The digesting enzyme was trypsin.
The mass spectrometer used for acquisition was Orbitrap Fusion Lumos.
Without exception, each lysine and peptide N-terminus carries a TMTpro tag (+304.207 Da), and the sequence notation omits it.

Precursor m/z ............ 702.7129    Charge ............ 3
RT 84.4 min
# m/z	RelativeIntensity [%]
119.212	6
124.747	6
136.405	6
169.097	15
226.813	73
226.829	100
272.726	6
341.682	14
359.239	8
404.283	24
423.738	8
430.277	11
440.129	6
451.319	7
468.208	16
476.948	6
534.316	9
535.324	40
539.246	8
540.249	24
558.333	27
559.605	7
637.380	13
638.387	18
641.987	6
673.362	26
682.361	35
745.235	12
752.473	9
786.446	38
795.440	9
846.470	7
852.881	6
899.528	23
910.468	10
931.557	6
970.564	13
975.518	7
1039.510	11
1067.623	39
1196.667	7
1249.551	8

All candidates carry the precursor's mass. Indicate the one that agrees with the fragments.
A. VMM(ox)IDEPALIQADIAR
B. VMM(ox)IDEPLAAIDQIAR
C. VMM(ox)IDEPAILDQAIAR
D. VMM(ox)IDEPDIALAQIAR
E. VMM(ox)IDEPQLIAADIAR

VMM(ox)IDEPAILDQAIAR (C). b and y ions matched: 14 for A, 12 for B, 16 for C, 12 for D and 11 for E.

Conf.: very strong
What each peak is:
b2	535.324
y10	1067.623
y7	786.446
b3	682.361
y5	558.333
y6	673.362
b1	404.283
y8	899.528
PA internal	169.097
y9	970.564
b6	1039.510
y4	430.277
b5	910.468
b4	795.440
y10²⁺	534.316
y3	359.239
b6-CH4SO	975.518
y11	1196.667
b5-CH4SO	846.470